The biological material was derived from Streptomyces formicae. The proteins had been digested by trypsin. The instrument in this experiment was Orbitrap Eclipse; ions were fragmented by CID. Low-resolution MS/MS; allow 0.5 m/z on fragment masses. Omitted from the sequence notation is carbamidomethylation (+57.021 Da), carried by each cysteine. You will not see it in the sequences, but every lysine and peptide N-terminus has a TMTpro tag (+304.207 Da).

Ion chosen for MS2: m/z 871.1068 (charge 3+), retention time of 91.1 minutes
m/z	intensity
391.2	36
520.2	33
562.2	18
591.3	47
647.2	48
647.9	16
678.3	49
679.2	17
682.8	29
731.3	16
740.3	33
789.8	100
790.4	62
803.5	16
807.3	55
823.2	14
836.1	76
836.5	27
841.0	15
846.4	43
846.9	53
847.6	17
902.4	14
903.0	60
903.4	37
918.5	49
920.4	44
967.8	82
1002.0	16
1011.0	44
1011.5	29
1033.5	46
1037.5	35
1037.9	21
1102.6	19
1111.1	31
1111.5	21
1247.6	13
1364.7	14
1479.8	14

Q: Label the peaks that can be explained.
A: y3 = 391.2; y4 = 520.2; y5 = 591.3; y6 = 678.3; y6 M+1 = 679.2; b10 2+ = 682.8; b11-H2O 2+ = 731.3; b11 2+ = 740.3; b12 2+ = 789.8; b5 = 803.5; y7 = 807.3; b13 2+ = 846.9; y8-H2O = 902.4; b14 2+ = 903.0; b6 = 918.5; y8 = 920.4; b15 2+ = 967.8; b16-H2O 2+ = 1002.0; b16 2+ = 1011.0; y9 = 1033.5; b17-H2O 2+ = 1037.5; b18 2+ = 1111.1; y11 = 1247.6; b10 = 1364.7; b11 = 1479.8

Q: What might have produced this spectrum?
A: IIGNTDPDYADVLLESAESER
Est. probability: 0.99
Next best: -

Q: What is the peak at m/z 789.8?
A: The ion at m/z 789.8 is b12 2+, corresponding to the first 12 residues (IIGNTDPDYADV), charge 2+.

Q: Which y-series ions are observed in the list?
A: y3, y4, y5, y6, y7, y8, y9 and y11.